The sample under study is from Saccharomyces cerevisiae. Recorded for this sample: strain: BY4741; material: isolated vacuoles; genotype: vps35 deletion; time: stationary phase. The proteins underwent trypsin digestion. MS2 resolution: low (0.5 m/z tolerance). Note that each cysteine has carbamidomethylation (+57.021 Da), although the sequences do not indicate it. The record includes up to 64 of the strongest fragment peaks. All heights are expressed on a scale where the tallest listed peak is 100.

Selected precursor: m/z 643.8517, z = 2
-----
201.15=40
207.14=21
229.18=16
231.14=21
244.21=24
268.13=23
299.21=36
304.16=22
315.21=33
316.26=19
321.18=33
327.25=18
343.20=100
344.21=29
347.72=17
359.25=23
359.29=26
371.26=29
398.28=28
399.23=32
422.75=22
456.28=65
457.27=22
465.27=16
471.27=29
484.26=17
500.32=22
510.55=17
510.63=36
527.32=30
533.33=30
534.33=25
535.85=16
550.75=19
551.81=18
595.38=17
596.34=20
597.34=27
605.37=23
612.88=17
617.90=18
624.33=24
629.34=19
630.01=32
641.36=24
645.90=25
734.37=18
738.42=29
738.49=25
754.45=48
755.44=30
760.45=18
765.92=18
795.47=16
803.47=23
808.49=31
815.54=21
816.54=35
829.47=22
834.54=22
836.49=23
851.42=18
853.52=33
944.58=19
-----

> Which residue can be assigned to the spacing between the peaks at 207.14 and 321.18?
The step is 114.04; asparagine (N) has residue mass 114.04 and matches it.

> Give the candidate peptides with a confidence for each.
NDLLANIVLNST
Estimated confidence: 0.99
Also possible: none in contention

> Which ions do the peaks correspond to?
343.20 b3, 456.28 b4, 754.45 b7, 321.18 y3, 315.21 a3, 853.52 b8, 527.32 b5, 533.33 y5, 755.44 b7 M+1, 641.36 b6, 624.33 b6-NH3, 836.49 b8-NH3, 457.27 b4 M+1, 304.16 y3-NH3, 207.14 y2, 629.34 y6-NH3, 944.58 y9, 760.45 y7

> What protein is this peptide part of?
Calcium-transporting ATPase 2 (PMC1, P38929), residues 497 to 508.

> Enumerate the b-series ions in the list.
b3, b4, b5, b6, b7 and b8.

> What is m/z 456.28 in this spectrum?
The peak at m/z 456.28 is assigned to b4, which represents the first 4 residues (NDLL), charge 1+.

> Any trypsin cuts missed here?
No, none.